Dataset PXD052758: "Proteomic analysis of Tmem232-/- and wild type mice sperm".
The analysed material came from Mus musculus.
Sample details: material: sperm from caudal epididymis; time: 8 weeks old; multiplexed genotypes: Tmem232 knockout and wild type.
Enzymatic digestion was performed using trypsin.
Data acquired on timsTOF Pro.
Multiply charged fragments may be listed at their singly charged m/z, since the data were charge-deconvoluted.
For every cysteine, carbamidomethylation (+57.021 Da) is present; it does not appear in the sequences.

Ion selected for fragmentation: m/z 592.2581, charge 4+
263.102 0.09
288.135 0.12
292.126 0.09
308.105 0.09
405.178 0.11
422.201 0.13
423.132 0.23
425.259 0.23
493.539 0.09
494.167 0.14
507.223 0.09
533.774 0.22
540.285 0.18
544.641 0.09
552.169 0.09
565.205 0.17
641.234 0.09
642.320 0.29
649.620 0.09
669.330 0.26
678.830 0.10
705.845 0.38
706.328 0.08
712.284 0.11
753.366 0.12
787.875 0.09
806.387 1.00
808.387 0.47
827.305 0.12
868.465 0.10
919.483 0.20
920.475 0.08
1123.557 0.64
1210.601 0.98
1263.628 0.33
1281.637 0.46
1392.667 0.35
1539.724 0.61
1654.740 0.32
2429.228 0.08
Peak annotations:
y3	425.259
y4	540.285
y5	669.330
y6	806.387
y7	919.483
y8^2+	533.774
y9	1123.557
y10	1210.601
y11	1281.637
y12^2+	705.845
y13	1539.724
y14	1654.740
b4	405.178
b5	565.205
b6	712.284
b7	827.305
y11-18	1263.628
y12-18	1392.667
int(FD)	263.102
int(CF)	308.105
int(CFD)	423.132
int(ACFD)	494.167
Hits:
1) N[+0.9840]AFACFDEEASGFIHEDHLR	90%
Mods: deamidation on N1
Molecular formula: C103H144N28O35S
Precursor mass error: -1.5 ppm
Explained intensity: 76%
Bond coverage: 14 of 19
Taxon: Mus musculus
Precursor neutral mass: 2365.003 Da
Order not shown by the fragments: N1-A4, H18-R20